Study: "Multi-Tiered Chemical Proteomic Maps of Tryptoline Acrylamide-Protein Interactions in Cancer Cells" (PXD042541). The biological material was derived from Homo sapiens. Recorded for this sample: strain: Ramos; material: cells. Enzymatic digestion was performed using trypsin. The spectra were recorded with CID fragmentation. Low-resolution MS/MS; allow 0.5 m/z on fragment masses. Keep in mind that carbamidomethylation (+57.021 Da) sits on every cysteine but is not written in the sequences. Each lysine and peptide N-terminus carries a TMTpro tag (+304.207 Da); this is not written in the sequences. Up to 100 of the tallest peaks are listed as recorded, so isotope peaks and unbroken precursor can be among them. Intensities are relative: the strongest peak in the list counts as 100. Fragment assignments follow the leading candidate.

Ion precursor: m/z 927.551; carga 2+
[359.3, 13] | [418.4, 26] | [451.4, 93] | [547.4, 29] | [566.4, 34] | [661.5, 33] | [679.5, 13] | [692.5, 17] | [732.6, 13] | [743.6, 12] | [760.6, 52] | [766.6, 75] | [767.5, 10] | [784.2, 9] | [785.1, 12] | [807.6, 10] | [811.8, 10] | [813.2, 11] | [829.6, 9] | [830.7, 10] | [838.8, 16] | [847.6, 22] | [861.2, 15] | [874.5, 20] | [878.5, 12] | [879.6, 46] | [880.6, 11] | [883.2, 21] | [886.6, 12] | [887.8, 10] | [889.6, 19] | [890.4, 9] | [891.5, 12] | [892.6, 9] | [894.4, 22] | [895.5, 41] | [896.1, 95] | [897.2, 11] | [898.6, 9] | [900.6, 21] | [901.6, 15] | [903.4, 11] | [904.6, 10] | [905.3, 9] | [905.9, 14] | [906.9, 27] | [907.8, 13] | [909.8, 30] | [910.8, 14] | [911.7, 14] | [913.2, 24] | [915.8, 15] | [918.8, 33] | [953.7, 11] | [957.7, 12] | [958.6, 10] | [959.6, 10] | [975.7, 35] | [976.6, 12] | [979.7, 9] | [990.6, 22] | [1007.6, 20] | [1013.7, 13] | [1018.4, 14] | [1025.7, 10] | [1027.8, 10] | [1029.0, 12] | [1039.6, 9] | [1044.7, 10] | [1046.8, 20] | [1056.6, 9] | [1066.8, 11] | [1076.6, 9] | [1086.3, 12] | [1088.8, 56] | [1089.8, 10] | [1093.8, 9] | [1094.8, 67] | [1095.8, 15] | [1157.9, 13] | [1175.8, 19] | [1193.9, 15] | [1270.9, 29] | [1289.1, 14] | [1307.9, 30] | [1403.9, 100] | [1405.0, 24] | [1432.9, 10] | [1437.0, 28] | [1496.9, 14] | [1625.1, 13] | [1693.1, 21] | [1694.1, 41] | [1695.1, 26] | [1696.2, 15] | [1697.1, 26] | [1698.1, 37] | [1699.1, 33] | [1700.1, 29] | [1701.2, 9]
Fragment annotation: y1 +K 451.4; y2 +D 566.4; y3 +L 679.5; y4 +S 766.6; y5 +L 879.6; y6 +Q 1007.6; y7 +S 1094.8; y8 +V 1193.9; y9 +N 1307.9; y10 +E 1437.0; b1 +L 418.4; b2 +E 547.4; b3 +N 661.5; b4 +V 760.6; b5 +S 847.6; b6 +Q 975.7; b7 +L 1088.8; b10 +SLD 1403.9; y6-NH3 990.6; b4-NH3 743.6; b5-H2O 829.6; b6-H2O 957.7; b9-H2O 1270.9; a4 732.6; b8 or y8-H2O 1175.8; parent-H2O^2+ 918.8; y4 13C 767.5; y5 13C 880.6; b6 13C 976.6; b7 13C 1089.8; y7 13C 1095.8; b10 13C 1405.0
Plausible peptides:
  LENVSQLSLDK [99%]
Matched intensity: 47% | Cleavages seen: 10 of 10 | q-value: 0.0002 | Organism: Homo sapiens | Order not fixed by the main ion series: none